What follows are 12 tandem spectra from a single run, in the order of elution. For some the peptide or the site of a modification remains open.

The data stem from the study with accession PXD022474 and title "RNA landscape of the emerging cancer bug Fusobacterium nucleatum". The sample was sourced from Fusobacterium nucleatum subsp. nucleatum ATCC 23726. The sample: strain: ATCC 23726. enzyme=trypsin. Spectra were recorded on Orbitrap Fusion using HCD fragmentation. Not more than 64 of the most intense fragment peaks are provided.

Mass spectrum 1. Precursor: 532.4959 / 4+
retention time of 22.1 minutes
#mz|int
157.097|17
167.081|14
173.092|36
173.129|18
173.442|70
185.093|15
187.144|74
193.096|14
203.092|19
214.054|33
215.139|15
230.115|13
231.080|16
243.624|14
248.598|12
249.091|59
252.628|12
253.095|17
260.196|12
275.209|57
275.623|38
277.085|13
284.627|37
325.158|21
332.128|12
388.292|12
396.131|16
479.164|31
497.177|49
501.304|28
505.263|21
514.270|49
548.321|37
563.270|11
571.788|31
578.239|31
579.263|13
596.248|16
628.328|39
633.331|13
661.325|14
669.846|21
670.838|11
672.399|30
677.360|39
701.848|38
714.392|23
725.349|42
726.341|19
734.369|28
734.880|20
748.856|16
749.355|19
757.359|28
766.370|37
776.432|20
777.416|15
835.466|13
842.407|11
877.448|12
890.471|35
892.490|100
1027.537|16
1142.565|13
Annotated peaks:
  275.21 y2
  388.29 y3
  548.32 y4
  677.36 y5
  776.43 y6
  890.47 y7
  1027.54 y8
  514.27 y8^2
  1142.57 y9
  571.79 y9^2
  628.33 y10^2
  701.85 y11^2
  766.37 y12^2
  396.13 b3
  497.18 b4
  596.25 b5
  505.26 y8-H2O^2
  563.27 y9-NH3^2
  669.85 y11-CH4SO^2
  734.37 y12-CH4SO^2
  757.36 y12-H2O^2
  479.16 b4-H2O
  578.24 b5-H2O
Ranked matches:
  TMM[+31.9898]TVEM[+15.9949]IDHNVEC[+57.0215]IKK: 75%
  TM[+31.9898]MTVEM[+15.9949]IDHNVEC[+57.0215]IKK: 10%
Protein match: Tyrosine--tRNA ligase (tyrS, Q8RH57)
Neutral mass: 2125.954 Da

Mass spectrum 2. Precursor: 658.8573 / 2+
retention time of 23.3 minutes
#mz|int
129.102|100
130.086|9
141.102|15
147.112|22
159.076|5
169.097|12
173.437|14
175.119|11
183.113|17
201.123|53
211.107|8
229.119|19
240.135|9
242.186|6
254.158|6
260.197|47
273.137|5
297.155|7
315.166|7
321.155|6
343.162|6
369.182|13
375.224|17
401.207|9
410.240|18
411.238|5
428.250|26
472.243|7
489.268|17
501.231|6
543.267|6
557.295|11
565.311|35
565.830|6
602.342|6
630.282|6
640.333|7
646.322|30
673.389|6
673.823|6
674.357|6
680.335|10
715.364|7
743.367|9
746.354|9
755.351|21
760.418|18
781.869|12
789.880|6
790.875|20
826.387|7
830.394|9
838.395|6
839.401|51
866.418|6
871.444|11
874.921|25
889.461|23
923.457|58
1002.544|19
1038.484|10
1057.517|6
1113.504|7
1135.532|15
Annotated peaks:
  147.11 y1
  260.20 y2
  375.22 y3
  489.27 y4
  673.39 y6
  760.42 y7
  889.46 y8
  1002.54 y9
  565.83 y10^2
  315.17 b3
  428.25 b4
  557.30 b5
  715.36 b7
  1057.52 b10
  129.10 y1-H2O
  130.09 y1-NH3
  242.19 y2-H2O
  472.24 y4-NH3
  871.44 y8-H2O
  297.16 b3-H2O
  410.24 b4-H2O
  159.08 a2
  343.16 int INN[+0.9840]
Ranked matches:
  GEKLESAINN[+0.9840]LK: 99%
Cleavages seen: 10 of 11
Protein match: Phosphoglycerate kinase (pgk, Q8RFN7)
Neutral mass: 1315.700 Da

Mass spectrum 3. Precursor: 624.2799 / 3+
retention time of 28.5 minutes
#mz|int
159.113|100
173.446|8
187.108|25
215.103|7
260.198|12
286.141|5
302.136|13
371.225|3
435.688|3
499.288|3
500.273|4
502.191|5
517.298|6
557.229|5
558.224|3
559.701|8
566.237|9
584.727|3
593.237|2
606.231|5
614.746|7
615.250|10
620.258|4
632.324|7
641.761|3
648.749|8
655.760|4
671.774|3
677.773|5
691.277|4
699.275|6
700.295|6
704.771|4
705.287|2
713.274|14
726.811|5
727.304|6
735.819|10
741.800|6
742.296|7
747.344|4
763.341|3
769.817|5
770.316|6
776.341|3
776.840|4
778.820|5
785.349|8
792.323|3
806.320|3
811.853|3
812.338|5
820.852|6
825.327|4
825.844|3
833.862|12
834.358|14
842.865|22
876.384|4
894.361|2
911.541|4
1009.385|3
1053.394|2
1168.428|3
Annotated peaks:
  260.20 y2
  517.30 y4
  632.32 y5
  747.34 y6
  876.38 y7
  700.30 y12^2
  735.82 y13^2
  785.35 y14^2
  842.87 y15^2
  187.11 b2
  302.14 b3
  371.23 y3-H2O
  499.29 y4-H2O
  500.27 y4-NH3
  620.26 y10-H2O^2
  726.81 y13-H2O^2
  727.30 y13-NH3^2
  776.34 y14-H2O^2
  776.84 y14-NH3^2
  833.86 y15-H2O^2
  834.36 y15-NH3^2
  159.11 a2
  215.10 int VD
  286.14 int DVA
Ranked matches:
  SVDVAAATLEEDDQELK with a calcium ion in place of two protons (+37.947 Da) (unlocalised): 90%
Protein match: Electron transfer flavoprotein FAD-binding domain protein (etfA, D5RDU7)
Neutral mass: 1869.818 Da

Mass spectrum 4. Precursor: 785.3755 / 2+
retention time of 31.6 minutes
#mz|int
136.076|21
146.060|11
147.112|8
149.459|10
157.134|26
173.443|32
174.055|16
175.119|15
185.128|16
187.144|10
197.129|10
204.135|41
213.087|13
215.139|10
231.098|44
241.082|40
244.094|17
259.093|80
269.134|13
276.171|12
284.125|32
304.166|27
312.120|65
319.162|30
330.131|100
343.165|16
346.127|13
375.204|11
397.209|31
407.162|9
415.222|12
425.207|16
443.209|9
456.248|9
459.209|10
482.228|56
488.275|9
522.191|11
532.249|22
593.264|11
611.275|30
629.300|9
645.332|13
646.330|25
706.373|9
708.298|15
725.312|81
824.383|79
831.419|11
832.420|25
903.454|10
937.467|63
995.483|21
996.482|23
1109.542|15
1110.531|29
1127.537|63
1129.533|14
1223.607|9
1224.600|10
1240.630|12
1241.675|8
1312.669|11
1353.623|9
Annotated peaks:
  147.11 y1
  204.14 y2
  319.16 y3
  482.23 y4
  611.28 y5
  725.31 y6
  824.38 y7
  937.47 y8
  1127.54 y9
  1240.63 y10
  259.09 b2
  330.13 b3
  443.21 b4
  593.26 y5-H2O
  1109.54 y9-H2O
  1223.61 y10-NH3
  241.08 b2-H2O
  312.12 b3-H2O
  425.21 b4-H2O
  231.10 a2
  415.22 a4
  157.13 int AI-CO
  185.13 int AI
  244.09 int NE
  276.17 int IW[+3.9949]-CO
  304.17 int IW[+3.9949]
  343.17 int VNE
  375.20 int AIW[+3.9949]
  456.25 int LVNE
  136.08 imm Y
  1224.60 y10-NH3 isotope
Ranked matches:
  EEAIW[+3.9949]LVNEYDGK: 90%
Cleavages seen: 11 of 12
Protein match: N-acetyl sugar amidotransferase (HMPREF0397_1941, D5RFF6)
Neutral mass: 1568.736 Da

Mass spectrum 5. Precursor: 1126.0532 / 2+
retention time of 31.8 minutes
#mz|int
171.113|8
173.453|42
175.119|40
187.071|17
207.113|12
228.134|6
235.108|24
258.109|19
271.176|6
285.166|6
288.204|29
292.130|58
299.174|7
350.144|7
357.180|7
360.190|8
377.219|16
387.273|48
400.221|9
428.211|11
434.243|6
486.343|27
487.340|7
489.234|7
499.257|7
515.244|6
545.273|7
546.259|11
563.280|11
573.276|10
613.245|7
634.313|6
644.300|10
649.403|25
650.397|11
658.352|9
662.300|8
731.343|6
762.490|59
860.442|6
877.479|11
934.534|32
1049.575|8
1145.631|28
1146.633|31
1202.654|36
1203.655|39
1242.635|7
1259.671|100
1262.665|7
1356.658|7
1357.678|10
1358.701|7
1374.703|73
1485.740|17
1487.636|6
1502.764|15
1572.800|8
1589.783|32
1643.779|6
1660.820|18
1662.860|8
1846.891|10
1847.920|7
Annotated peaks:
  175.12 y1
  288.20 y2
  387.27 y3
  486.34 y4
  649.40 y5
  762.49 y6
  934.53 y8
  1145.63 y10
  1202.65 y11
  1259.67 y12
  1374.70 y13
  1502.76 y14
  1589.78 y15
  1660.82 y16
  1846.89 y18
  235.11 b2
  292.13 b3
  271.18 y2-NH3
  1242.64 y12-NH3
  1357.68 y13-NH3
  1485.74 y14-NH3
  1643.78 y16-NH3
  573.28 b6-H2O
  644.30 b7-H2O
  731.34 b8-H2O
  207.11 a2
  171.11 int GL
  187.07 int GE
  228.13 int GLG
  258.11 int GEA
  299.17 int AGLG
  357.18 int GLGE
  1146.63 y10 isotope
  1203.66 y11 isotope
Ranked matches:
  YAGLGEASQN[+0.9840]GGPNGDLYVVIR: 99%
Cleavages seen: 17 of 21
Protein match: Chaperone protein DnaJ (dnaJ, Q8RH03)
Neutral mass: 2250.092 Da

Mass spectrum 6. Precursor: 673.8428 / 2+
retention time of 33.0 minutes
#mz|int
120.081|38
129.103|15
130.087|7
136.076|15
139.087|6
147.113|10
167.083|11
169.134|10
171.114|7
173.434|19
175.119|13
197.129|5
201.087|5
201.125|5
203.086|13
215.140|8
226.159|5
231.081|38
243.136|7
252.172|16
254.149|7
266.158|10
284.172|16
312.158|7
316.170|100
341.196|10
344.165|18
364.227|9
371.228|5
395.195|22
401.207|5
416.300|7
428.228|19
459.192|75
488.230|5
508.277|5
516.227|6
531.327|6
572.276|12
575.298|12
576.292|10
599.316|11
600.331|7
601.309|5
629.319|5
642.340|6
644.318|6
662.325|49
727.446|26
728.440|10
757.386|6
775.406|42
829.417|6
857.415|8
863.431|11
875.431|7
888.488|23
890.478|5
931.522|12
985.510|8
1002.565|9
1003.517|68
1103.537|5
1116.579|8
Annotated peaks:
  147.11 y1
  284.17 y2
  341.20 y3
  428.23 y4
  575.30 y5
  662.33 y6
  775.41 y7
  888.49 y8
  1003.52 y9
  231.08 b2
  344.17 b3
  459.19 b4
  572.28 b5
  129.10 y1-H2O
  130.09 y1-NH3
  644.32 y6-H2O
  985.51 y9-H2O
  167.08 b2-CH4SO
  395.20 b4-CH4SO
  508.28 b5-CH4SO
  203.09 a2
  316.17 a3
  171.11 int GI
  201.13 int LS
  120.08 imm F
Ranked matches:
  [+26.0157]-M[+15.9949]GIDLLSFSGHK: 80%
Neutral mass: 1345.671 Da

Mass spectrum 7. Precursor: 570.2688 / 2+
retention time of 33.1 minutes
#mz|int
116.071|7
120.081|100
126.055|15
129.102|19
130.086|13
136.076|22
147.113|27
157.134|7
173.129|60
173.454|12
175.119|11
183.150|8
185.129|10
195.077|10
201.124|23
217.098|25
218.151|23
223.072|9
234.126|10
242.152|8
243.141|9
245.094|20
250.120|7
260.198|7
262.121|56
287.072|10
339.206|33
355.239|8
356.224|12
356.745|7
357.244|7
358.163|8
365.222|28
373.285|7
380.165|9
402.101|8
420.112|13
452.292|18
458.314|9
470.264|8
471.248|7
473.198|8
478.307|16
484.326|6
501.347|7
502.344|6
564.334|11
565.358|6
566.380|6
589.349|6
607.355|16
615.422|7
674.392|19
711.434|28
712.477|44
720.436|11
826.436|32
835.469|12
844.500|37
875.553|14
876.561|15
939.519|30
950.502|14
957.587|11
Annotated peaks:
  147.11 y1
  218.15 y2
  365.22 y3
  478.31 y4
  607.36 y5
  720.44 y6
  835.47 y7
  950.50 y8
  420.11 b3
  129.10 y1-H2O
  130.09 y1-NH3
  201.12 y2-NH3
  589.35 y5-H2O
  287.07 b2-H2O
  402.10 b3-H2O
  356.22 int LEI
  358.16 int DLE
  471.25 int DLEI
  120.08 imm F
Ranked matches:
  [+42.0106]-M[+15.9949]DDLEIFAK: 90%
Cleavages seen: 8 of 8
Protein match: Riboflavin biosynthesis protein RibBA (ribA, D5RAX5)
Neutral mass: 1138.523 Da

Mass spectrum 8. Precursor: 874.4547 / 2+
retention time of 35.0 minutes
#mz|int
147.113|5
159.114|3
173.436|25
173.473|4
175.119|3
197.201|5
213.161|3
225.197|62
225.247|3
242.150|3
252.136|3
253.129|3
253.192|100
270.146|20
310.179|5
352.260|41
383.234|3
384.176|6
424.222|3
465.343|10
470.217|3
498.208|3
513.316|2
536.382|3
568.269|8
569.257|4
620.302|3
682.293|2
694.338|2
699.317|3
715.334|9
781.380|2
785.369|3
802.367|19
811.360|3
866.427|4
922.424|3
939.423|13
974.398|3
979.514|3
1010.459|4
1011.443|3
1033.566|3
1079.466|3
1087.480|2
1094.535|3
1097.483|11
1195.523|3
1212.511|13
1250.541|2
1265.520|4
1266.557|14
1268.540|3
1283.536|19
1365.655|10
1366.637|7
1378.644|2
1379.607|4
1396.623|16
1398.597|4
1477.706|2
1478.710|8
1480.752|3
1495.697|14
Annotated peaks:
  147.11 y1
  310.18 y2
  424.22 y3
  568.27 y5
  715.33 y6
  802.37 y7
  939.42 y8
  470.22 y8^2
  1010.46 y9
  1097.48 y10
  1212.51 y11
  1283.54 y12
  1396.62 y13
  1495.70 y14
  253.19 b2
  352.26 b3
  465.34 b4
  536.38 b5
  1033.57 b10
  922.42 y8-NH3
  1079.47 y10-H2O
  1195.52 y11-NH3
  1266.56 y12-NH3
  1378.64 y13-H2O
  1379.61 y13-NH3
  1477.71 y14-H2O
  1478.71 y14-NH3
  225.20 a2
Ranked matches:
  [+26.0157]-ILVLADSAHSFGSNYK: 90%
Cleavages seen: 13 of 15
Protein match: DegT/DnrJ/EryC1/StrS aminotransferase family protein (HMPREF0397_1958, D5RFH3)
Neutral mass: 1746.895 Da

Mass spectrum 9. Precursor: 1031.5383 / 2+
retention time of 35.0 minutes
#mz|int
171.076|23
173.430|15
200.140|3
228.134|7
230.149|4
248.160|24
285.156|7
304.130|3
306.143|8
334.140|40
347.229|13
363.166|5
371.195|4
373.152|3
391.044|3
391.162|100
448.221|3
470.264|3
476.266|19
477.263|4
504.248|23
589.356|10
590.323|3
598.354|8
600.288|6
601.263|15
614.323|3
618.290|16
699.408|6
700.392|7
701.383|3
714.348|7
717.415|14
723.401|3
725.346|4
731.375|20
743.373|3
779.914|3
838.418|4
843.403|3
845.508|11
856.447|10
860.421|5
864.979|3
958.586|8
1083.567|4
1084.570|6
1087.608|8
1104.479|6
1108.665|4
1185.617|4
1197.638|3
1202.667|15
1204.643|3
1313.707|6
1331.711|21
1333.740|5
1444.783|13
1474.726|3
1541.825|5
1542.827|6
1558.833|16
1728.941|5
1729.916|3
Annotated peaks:
  248.16 y2
  347.23 y3
  476.27 y4
  589.36 y5
  717.42 y6
  845.51 y7
  958.59 y8
  1202.67 y10
  1331.71 y11
  1444.78 y12
  1558.83 y13
  779.91 y13^2
  1728.94 y15
  864.98 y15^2
  171.08 b2
  334.14 b3
  391.16 b4
  504.25 b5
  618.29 b6
  731.38 b7
  860.42 b8
  1104.48 b10
  230.15 y2-H2O
  699.41 y6-H2O
  700.39 y6-NH3
  1185.62 y10-NH3
  1313.71 y11-H2O
  1541.83 y13-NH3
  856.45 y15-NH3^2
  373.15 b4-H2O
  600.29 b6-H2O
  601.26 b6-NH3
  714.35 b7-NH3
  843.40 b8-NH3
  306.14 a3
  363.17 a4
  200.14 int LN-CO
  228.13 int LN
  285.16 int GLN
  371.20 int QLE
  448.22 int YGLN
  470.26 int LNLE
  1542.83 y13-NH3 isotope
Ranked matches:
  [+26.0157]-SGYGLNLEDELKQLEVTK: 90%
Cleavages seen: 14 of 17
Protein match: Imidazolonepropionase (hutI, Q8RFG1)
Neutral mass: 2061.062 Da

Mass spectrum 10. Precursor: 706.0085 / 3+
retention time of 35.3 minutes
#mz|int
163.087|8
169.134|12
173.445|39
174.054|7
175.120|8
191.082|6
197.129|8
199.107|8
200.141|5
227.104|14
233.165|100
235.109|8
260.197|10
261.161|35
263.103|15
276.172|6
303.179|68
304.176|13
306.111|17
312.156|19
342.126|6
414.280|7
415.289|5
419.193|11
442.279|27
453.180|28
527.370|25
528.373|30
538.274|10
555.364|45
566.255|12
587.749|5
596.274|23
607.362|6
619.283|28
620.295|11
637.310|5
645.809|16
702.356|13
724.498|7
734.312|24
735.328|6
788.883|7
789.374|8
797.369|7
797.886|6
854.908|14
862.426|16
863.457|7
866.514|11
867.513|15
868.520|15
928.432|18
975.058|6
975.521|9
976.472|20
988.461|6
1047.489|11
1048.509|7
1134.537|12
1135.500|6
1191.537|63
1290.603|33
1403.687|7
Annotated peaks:
  175.12 y1
  303.18 y2
  619.28 y5
  734.31 y6
  1047.49 y9
  1191.54 y11
  596.27 y11^2
  1290.60 y12
  645.81 y12^2
  1403.69 y13
  702.36 y13^2
  854.91 y15^2
  928.43 y16^2
  261.16 b2
  788.88 y14-NH3^2
  976.47 y17-NH3^2
  233.17 a2
  235.11 int FD-CO
  263.10 int FD
  306.11 int DW[+3.9949]
  419.19 int DW[+3.9949]L
  453.18 int FDW[+3.9949]
Ranked matches:
  FLFDW[+3.9949]LVGSANKDSNDQR: 85%
Cleavages seen: 10 of 17
Protein match: SH3b domain-containing protein (HMPREF0397_0745, D5RC10)
Neutral mass: 2115.004 Da

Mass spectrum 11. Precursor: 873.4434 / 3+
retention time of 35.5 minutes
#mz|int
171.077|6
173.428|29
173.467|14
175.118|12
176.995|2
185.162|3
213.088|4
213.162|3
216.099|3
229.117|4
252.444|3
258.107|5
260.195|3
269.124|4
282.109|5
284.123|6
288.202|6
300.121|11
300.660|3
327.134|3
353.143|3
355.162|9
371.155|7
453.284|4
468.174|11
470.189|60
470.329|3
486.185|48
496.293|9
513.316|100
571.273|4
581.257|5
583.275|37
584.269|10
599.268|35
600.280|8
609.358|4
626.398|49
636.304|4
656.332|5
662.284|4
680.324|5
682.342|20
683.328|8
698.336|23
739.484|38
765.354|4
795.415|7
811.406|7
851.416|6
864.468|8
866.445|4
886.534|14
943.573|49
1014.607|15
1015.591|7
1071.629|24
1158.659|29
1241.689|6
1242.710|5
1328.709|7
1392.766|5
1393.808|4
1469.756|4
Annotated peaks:
  175.12 y1
  288.20 y2
  513.32 y5
  626.40 y6
  739.48 y7
  886.53 y8
  943.57 y9
  1014.61 y10
  1071.63 y11
  1158.66 y12
  171.08 b2
  300.12 b3
  371.16 b4
  486.19 b5
  599.27 b6
  698.34 b7
  811.41 b8
  496.29 y5-NH3
  282.11 b3-H2O
  353.14 b4-H2O
  468.17 b5-H2O
  581.26 b6-H2O
  680.32 b7-H2O
  571.27 a6
  213.16 int LV
  216.10 int GGT
  229.12 int DL
  258.11 int GEA
Ranked matches:
  [+42.0106]-AGEADLVIAGGTESM[+15.9949]SGAGFILPGAIR: 80%
Neutral mass: 2617.308 Da

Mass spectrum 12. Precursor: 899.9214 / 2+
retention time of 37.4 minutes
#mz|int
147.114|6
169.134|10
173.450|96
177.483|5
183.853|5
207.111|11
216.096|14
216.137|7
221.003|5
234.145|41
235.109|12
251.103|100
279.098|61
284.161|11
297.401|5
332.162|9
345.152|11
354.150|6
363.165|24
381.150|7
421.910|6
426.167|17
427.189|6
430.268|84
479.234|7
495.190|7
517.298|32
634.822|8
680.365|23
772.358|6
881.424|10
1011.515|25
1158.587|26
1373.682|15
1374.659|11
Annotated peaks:
  147.11 y1
  234.15 y2
  430.27 y4
  517.30 y5
  680.37 y6
  1011.52 y8
  1158.59 y9
  1373.68 y11
  279.10 b2
  426.17 b3
  216.14 y2-H2O
  634.82 y10-H2O^2
  495.19 b4-H2O
  251.10 a2
  235.11 int FS
  284.16 int SPV
  332.16 int IW[+31.9898]
  363.17 int FSQ
  479.23 int FIW[+31.9898]
Ranked matches:
  DYFSQFIW[+31.9898]YSPVSK: 90%
Cleavages seen: 9 of 13
Protein match: YARHG domain-containing protein (HMPREF0397_1238, D5RDF3)
Neutral mass: 1797.828 Da